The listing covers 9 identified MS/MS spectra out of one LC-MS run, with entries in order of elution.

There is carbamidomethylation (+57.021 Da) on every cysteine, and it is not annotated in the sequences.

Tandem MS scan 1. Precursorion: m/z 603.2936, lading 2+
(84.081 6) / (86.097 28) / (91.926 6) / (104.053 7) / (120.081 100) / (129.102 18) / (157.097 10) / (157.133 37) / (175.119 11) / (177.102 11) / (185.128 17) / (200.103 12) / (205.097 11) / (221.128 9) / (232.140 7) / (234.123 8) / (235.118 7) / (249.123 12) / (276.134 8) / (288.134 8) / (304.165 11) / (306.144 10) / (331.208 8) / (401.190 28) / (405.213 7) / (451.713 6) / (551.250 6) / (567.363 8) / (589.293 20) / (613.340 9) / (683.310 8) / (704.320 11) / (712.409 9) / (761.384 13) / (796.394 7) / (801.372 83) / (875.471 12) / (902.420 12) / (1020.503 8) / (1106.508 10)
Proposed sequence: VGFTPDEEVGR, 99%
Molecular formula: C52H80N14O19 | Species: Coprothermobacter proteolyticus
Marked peaks: imm(F) 120.081 | a2 129.102 | b2 157.097 | y1 175.119 | internal GF-CO 177.102 | internal GF 205.097 | internal FT-CO 221.128 | y2 232.140 | internal FT 249.123 | internal GFT-H2O 288.134 | b3 304.165 | internal GFT 306.144 | y3 331.208 | y7++ 401.190 | b4 405.213 | y8++ 451.713 | y5 589.293 | y6 704.320 | y7 801.372 | y8 902.420 | y10 1106.508

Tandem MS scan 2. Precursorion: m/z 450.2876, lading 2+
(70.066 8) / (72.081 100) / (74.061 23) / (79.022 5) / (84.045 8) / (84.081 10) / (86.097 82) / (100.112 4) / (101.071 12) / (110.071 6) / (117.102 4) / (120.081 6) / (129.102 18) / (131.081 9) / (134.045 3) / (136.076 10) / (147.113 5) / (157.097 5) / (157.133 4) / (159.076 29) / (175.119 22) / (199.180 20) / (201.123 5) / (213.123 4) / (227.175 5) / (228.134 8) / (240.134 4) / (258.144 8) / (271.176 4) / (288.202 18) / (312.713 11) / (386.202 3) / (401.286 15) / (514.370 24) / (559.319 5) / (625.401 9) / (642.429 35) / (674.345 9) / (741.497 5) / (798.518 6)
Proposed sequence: TGVQIILR, 99%
Molecular formula: C40H74N12O11 | Species: Acetivibrio thermocellus
Marked peaks: imm(V) 72.081 | a1 74.061 | imm(Q-NH3) 84.045 | imm(L/I) 86.097 | imm(Q) 101.071 | internal GV-CO 129.102 | a2 131.081 | internal GV 157.097 | b2 159.076 | y1 175.119 | internal II-CO 199.180 | internal II 227.175 | internal VQ 228.134 | b3-H2O 240.134 | b3 258.144 | y2-NH3 271.176 | y2 288.202 | b4 386.202 | y3 401.286 | y4 514.370 | y5-NH3 625.401 | y5 642.429 | y6 741.497 | y7 798.518

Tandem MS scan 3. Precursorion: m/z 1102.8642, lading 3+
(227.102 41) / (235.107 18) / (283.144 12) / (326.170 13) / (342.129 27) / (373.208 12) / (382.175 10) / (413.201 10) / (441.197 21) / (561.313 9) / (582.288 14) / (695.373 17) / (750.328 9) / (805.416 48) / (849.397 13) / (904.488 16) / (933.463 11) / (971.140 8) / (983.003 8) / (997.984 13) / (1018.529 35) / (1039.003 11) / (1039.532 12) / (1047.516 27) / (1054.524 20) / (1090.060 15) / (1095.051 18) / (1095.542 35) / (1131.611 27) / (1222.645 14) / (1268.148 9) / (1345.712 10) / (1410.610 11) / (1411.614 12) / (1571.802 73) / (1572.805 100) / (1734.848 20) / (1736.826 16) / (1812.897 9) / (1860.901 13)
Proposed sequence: EDDKYVVEGFGGNPEVPEDVINVGNSGTTLR, 90%
Molecular formula: C142H220N38O53 | Species: Acetivibrio thermocellus
Marked peaks: internal PEV 326.170 | internal PED 342.129 | internal GTTL 373.208 | internal VPED 441.197 | b6 750.328 | y8 805.416 | b7 849.397 | y9 904.488 | y10 1018.529 | y21-NH3++ 1054.524 | y11 1131.611 | y13 1345.712 | b13 1410.610 | b13 isotope 1411.614 | y15 1571.802 | y15 isotope 1572.805

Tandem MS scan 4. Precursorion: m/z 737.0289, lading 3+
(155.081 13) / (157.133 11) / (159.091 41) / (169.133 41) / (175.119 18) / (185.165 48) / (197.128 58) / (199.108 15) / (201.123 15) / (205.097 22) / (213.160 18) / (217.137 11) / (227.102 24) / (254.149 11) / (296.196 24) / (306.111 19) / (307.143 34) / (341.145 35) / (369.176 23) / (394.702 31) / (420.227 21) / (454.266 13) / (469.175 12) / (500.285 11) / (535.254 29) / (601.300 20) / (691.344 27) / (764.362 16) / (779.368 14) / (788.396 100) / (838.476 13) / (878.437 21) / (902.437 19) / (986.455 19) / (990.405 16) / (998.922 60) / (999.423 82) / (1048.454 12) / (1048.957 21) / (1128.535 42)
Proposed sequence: FGIPVVTGM[Oxidation]YPENPGVDLCK, 90%
Molecular formula: C99H153N23O30S2 | Species: Coprothermobacter proteolyticus
Marked peaks: b2 205.097 | internal PGV 254.149 | internal PVV 296.196 | internal TGM[Oxidation] 306.111 | y2 307.143 | internal PEN 341.145 | internal PGVD 369.176 | y7++ 394.702 | y3 420.227 | internal PVVTG 454.266 | internal TGM[Oxidation]Y 469.175 | y4 535.254 | internal PVVTGM[Oxidation] 601.300 | y6 691.344 | y7 788.396 | y8 902.437 | y10 1128.535

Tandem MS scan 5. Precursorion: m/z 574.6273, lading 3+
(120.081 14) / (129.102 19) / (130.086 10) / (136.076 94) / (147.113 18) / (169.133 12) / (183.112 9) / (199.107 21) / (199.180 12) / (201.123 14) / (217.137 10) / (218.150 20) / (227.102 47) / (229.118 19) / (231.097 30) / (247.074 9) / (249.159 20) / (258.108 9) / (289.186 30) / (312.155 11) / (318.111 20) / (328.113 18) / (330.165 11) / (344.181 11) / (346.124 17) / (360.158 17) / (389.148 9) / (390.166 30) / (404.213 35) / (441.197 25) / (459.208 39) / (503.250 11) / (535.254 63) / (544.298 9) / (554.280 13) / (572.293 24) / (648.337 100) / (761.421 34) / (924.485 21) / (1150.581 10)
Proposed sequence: LDTEIPEYILMDAAK, 99%
Molecular formula: C77H124N16O26S | Species: Methanothermobacter thermautotrophicus
Marked peaks: y1-H2O 129.102 | y1-NH3 130.086 | imm(Y) 136.076 | y1 147.113 | internal PE-CO 199.107 | a2 201.123 | y2 218.150 | internal PE 227.102 | b2 229.118 | internal TE 231.097 | internal MD 247.074 | internal DAA 258.108 | y3 289.186 | b3-H2O 312.155 | internal MDA 318.111 | internal DTE-H2O 328.113 | b3 330.165 | internal TEI 344.181 | internal DTE 346.124 | internal LMD 360.158 | internal MDAA 389.148 | internal PEY 390.166 | y4 404.213 | b4-H2O 441.197 | b4 459.208 | internal IPEY 503.250 | y5 535.254 | a5 544.298 | b5-H2O 554.280 | b5 572.293 | y6 648.337 | y7 761.421 | y8 924.485 | y10 1150.581

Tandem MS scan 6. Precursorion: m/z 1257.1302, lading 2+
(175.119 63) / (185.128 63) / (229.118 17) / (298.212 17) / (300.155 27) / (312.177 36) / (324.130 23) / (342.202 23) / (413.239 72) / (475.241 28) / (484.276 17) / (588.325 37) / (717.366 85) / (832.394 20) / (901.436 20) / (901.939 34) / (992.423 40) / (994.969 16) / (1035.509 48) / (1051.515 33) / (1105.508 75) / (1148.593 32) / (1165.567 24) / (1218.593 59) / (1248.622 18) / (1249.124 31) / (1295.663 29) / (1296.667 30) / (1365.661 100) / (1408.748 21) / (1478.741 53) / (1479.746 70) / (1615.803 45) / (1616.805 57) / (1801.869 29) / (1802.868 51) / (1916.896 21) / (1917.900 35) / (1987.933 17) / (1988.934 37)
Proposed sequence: AILDLADGEHLFILCDELYHR, 99%
Molecular formula: C113H173N29O34S | Species: Coprothermobacter proteolyticus
Marked peaks: y1 175.119 | b2 185.128 | internal LD 229.118 | b3 298.212 | internal DLA 300.155 | y2 312.177 | internal GEH 324.130 | internal ILD 342.202 | b4 413.239 | y3 475.241 | y4 588.325 | y5 717.366 | y6 832.394 | y14++ 901.436 | y14++ isotope 901.939 | y7 992.423 | b10 1035.509 | y8 1105.508 | b11 1148.593 | y9 1218.593 | prec-NH3++ 1248.622 | prec-NH3++ isotope 1249.124 | b12 1295.663 | b12 isotope 1296.667 | y10 1365.661 | b13 1408.748 | y11 1478.741 | y11 isotope 1479.746 | y12 1615.803 | y12 isotope 1616.805 | y14 1801.869 | y14 isotope 1802.868 | y15 1916.896 | y15 isotope 1917.900 | y16 1987.933 | y16 isotope 1988.934

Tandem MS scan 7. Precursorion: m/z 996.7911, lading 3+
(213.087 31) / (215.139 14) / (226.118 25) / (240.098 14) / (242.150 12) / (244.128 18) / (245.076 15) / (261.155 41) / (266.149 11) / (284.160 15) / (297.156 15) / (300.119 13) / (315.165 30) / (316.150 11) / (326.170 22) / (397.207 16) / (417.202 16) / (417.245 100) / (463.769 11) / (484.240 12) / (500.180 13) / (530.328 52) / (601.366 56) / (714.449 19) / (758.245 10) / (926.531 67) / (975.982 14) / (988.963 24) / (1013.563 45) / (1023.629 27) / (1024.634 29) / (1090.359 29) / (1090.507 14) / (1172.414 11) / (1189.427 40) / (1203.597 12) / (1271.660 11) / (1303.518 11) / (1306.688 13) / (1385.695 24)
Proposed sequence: YGFDCDTCAVITSIDEQSPDIALGVNK, 90%
Molecular formula: C127H198N32O47S2 | Species: Thermoclostridium stercorarium
Marked peaks: internal PD 213.087 | internal IT 215.139 | internal ALG 242.150 | y2-NH3 244.128 | internal DE 245.076 | y2 261.155 | internal SPD 300.119 | internal SID 316.150 | internal PDI 326.170 | internal PDIA 397.207 | y4 417.245 | y9++ 463.769 | y5 530.328 | y6 601.366 | y7 714.449 | b6 758.245 | y9 926.531 | y10 1013.563 | b9 1090.359 | b10 1189.427 | y13 1385.695

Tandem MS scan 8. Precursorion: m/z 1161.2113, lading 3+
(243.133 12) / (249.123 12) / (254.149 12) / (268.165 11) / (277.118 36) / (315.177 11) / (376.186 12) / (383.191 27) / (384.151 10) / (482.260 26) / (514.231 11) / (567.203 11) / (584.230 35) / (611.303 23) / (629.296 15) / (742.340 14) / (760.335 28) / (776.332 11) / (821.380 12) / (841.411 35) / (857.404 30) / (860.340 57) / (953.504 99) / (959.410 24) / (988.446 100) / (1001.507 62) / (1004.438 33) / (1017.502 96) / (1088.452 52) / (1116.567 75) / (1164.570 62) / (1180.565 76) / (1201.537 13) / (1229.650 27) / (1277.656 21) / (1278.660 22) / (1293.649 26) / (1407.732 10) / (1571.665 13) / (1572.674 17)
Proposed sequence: LDPGVEMVM[Oxidation]PGDNAEFEVELIYPVALEEGM[Oxidation]R, 85%
Molecular formula: C152H237N35O52S3 | Species: Coprothermobacter proteolyticus
Marked peaks: internal PGV 254.149 | internal PVA 268.165 | y3-CH4SO 315.177 | internal FEV 376.186 | b4 383.191 | internal PGDN 384.151 | b5 482.260 | internal PGVEM 514.231 | internal PGDNAE 584.230 | b6 611.303 | b7 742.340 | y7 821.380 | b8 841.411 | y9-CH4SO 953.504 | b9 988.446 | y9 1017.502 | y10-CH4SO 1116.567 | y10 1180.565 | y11-CH4SO 1229.650 | y11 1293.649 | b15 1571.665 | b15 isotope 1572.674

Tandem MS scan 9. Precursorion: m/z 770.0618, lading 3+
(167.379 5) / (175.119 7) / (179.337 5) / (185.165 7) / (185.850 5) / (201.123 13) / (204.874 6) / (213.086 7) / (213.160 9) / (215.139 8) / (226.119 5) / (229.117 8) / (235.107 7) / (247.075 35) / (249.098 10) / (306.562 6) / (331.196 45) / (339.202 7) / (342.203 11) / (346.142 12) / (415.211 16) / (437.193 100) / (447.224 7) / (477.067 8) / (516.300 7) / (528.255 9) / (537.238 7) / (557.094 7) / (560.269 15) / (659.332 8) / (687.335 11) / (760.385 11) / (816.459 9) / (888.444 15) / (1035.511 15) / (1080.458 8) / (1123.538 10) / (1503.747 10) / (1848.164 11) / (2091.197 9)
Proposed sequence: MDVLDLLSSLVSFQTVNDPSK, 90%
Molecular formula: C101H166N24O35S | Species: Coprothermobacter proteolyticus
Marked peaks: b2 247.075 | y3 331.196 | internal LDL 342.203 | b3 346.142 | y5 560.269 | y6 659.332 | b6 687.335 | y7 760.385 | y8 888.444 | y9 1035.511

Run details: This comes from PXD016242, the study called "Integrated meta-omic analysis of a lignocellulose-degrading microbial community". The sample: organism: SEM1b microbial consortium (Ruminiclostridium thermocellum, Coprothermobacter proteolyticus, Methanothermobacter thermautotrophicus and others); material: cells from culture; medium: spruce cellulose medium; time: 13 h. Protease used: trypsin. Fragmentation by HCD; spectra measured on Q Exactive.